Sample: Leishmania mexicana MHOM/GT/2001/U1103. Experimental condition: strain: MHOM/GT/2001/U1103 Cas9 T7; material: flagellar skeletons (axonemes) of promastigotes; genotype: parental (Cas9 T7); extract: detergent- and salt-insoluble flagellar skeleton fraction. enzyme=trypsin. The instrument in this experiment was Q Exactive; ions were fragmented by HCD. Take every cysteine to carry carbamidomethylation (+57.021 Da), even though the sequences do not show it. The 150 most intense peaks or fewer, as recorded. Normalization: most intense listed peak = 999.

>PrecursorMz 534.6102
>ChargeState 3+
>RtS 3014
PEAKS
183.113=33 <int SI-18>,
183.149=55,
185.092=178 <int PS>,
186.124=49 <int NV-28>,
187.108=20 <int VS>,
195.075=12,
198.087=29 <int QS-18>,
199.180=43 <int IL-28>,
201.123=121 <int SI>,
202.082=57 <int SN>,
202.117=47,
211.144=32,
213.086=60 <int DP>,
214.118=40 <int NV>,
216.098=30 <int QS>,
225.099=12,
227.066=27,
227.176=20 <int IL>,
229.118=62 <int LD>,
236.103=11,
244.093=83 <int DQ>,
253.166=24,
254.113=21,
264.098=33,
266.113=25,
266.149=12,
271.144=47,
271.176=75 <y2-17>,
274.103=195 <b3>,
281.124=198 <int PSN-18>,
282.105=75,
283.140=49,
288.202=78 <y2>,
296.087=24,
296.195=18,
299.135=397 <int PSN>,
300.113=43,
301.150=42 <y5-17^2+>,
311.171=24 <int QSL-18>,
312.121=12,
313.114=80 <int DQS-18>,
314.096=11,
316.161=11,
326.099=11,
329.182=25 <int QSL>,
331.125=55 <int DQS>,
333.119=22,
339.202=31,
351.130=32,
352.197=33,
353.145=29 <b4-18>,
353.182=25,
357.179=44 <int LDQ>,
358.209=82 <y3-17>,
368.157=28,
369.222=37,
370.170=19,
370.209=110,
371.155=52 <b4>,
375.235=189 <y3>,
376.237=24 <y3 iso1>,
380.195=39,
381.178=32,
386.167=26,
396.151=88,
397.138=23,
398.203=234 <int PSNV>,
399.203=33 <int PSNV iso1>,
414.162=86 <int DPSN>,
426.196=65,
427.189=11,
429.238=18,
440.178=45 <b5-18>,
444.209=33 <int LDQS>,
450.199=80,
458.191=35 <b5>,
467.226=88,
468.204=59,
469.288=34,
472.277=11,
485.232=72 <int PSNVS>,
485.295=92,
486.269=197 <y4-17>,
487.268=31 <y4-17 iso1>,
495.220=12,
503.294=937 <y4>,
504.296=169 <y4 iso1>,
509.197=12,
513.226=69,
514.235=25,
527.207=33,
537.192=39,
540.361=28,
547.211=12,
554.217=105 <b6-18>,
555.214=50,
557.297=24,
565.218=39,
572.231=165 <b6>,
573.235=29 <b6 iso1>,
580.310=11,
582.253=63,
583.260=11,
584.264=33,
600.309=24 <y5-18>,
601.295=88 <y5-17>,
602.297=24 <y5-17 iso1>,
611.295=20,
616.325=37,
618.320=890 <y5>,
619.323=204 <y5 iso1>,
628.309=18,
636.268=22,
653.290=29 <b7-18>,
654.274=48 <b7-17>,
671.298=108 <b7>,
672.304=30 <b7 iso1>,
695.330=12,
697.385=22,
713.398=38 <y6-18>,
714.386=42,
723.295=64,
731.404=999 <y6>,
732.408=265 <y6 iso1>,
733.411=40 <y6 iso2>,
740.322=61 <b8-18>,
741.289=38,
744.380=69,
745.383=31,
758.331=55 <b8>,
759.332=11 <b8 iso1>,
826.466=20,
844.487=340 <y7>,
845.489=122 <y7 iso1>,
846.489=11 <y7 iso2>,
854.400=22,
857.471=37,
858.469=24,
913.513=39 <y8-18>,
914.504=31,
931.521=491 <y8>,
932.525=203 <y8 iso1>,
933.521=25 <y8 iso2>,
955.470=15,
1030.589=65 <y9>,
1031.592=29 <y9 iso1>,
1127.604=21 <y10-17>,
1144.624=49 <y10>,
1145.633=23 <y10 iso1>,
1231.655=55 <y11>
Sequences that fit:
* SADPSNVSILDQSLR, secure
Mods: none; Matched intensity: 78%